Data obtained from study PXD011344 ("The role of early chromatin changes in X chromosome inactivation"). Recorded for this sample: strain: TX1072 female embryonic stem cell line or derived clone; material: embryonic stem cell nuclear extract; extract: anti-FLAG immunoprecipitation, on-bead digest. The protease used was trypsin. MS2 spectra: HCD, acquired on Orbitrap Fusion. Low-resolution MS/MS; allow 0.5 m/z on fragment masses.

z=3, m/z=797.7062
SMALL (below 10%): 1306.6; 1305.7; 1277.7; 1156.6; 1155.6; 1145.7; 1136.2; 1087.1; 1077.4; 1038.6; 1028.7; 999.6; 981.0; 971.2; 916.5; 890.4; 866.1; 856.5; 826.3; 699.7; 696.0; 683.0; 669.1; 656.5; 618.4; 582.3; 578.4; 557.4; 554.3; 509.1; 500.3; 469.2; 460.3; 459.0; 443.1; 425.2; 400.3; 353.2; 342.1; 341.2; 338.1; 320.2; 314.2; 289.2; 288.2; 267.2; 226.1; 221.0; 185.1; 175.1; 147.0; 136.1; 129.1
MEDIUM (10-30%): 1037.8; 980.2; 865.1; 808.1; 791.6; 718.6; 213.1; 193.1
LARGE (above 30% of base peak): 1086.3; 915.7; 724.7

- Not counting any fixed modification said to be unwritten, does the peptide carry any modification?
  No modification to report.

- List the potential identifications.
  GYPDETNSESRPPQQSCVLQR
Confidence in the match: 99%
Competing matches: none close

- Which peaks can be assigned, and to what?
  y1 175.1, y5 618.4, y10 1155.6, y10(2+) 578.4, y11(2+) 656.5, y12(2+) 699.7, y14(2+) 808.1, y15(2+) 865.1, y16(2+) 915.7, y17(2+) 980.2, y18(2+) 1037.8, y19(2+) 1086.3, y19(3+) 724.7, b2 221.0, a2 193.1, p-18(3+) 791.6, imm(Y) 136.1, y10 iso1 1156.6

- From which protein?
  Nuclear speckle splicing regulatory protein 1 (Nsrp1, Q5NCR9), residues 215 to 235.